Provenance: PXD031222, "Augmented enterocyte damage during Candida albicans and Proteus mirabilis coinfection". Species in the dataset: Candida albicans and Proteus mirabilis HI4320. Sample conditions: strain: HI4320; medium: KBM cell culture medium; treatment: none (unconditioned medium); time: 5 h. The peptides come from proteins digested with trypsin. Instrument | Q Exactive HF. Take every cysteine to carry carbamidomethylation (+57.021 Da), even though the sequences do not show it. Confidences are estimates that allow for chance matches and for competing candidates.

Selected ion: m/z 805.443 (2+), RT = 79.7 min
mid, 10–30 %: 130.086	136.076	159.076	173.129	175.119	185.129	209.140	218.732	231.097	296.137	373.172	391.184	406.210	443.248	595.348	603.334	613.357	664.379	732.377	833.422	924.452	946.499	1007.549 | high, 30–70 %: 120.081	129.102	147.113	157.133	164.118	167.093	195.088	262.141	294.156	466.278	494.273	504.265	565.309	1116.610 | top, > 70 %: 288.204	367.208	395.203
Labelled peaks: 367.21 -> a4, 395.20 -> b4, 262.14 -> y2, 129.10 -> y1-H2O, 504.27 -> y4, 147.11 -> y1, 494.27 -> b5, 167.09 -> GH-CO internal, 195.09 -> GH internal, 565.31 -> b6, 1116.61 -> y10, 294.16 -> GHV internal, 466.28 -> a5, 391.18 -> y3, 373.17 -> y3-H2O, 130.09 -> y1-NH3, 296.14 -> TGH internal, 833.42 -> y7, 664.38 -> b7, 443.25 -> VITE internal, 1007.55 -> b10, 173.13 -> a2, 946.50 -> y8, 159.08 -> TG internal, 603.33 -> y5, 231.10 -> TE internal, 732.38 -> y6
Sequences that fit:
* VTGHVAVITEVLEDK - near certain
Elemental formula: C71H120N18O24
Calculated monoisotopic mass: 1608.8723 Da
Explained intensity: 73%
Protein: Bifunctional glutathionylspermidine synthetase/amidase [includes: glutathionylspermidine synthase and glutathionylspermidine amidase (gsp, B4EUC1)
Order not fixed by the main ion series: V1-H4